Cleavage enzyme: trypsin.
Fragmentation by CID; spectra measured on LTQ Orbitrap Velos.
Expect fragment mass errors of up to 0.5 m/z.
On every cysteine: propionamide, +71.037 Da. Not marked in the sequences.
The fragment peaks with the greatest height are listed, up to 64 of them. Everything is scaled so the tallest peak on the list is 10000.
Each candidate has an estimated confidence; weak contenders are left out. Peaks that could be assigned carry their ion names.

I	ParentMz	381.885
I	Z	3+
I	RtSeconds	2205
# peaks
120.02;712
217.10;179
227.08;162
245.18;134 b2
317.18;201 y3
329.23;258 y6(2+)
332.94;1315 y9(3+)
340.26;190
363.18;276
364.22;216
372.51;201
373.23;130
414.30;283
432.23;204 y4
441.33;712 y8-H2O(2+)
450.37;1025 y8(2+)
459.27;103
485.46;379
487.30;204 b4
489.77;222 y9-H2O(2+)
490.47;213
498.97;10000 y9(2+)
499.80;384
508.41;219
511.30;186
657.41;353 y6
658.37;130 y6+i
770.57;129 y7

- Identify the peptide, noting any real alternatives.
  1) FPEIPKDGIK (prob. 99%)

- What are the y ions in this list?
  y3, y4, y6, y7, y8 and y9.

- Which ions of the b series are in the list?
  b2 and b4.

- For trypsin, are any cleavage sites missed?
  After K6; 1 in total.